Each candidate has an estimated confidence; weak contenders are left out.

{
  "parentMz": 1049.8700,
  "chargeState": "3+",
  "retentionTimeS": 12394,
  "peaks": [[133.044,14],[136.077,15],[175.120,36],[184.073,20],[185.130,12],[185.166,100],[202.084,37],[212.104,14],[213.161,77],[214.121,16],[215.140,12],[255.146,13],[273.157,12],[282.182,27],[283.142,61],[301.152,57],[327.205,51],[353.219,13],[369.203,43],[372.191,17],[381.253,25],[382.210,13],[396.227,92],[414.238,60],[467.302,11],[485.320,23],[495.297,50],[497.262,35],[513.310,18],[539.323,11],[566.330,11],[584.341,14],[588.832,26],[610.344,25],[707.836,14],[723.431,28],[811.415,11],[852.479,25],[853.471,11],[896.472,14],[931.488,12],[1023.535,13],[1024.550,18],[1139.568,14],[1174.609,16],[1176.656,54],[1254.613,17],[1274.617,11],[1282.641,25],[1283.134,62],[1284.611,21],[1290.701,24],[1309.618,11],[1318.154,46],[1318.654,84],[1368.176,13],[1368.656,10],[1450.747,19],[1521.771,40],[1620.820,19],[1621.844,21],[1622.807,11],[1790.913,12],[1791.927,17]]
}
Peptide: LVNSVAGC(+57.02)ADDALAGLVAC(+57.02)NPNLQ(+0.98)LLQGHR [95%]
Theoretical neutral mass: 3146.5601 Da
Error: +8.9 ppm
Intensity explained: 78%
Cleavages seen: 18 of 29
Protein match: Triokinase/FMN cyclase (TKFC, Q3LXA3)
Species: Homo sapiens
Observed mass: 3146.588 Da
Peak identities: 133.04 [immonium C(cam)], 175.12 [y1], 184.07 [internal-NS-H2O], 185.13 [internal-AL], 185.17 [a2], 202.08 [internal-NS], 212.10 [internal-NP], 213.16 [b2], 214.12 [internal-VN], 283.14 [internal-VNS-H2O], 301.15 [internal-VNS], 327.21 [b3], 369.20 [y3], 372.19 [internal-NSVA], 396.23 [b4-H2O], 414.24 [b4], 495.30 [b5-H2O], 497.26 [y4], 513.31 [b5], 566.33 [b6-H2O], 584.34 [b6], 588.83 [y10++], 610.34 [y5], 723.43 [y6], 852.48 [y7], 931.49 [y17++], 1176.66 [y10], 1282.64 [y24++], 1283.13 [y24++ M+1], 1290.70 [y11], 1309.62 [y25-NH3++], 1318.15 [y25++], 1318.65 [y25++ M+1], 1450.75 [y12], 1521.77 [y13], 1620.82 [y14], 1790.91 [y16], 1791.93 [y16 M+1]

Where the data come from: Organism(s): Homo sapiens. Proteolysis was carried out with trypsin. Frag. method: HCD.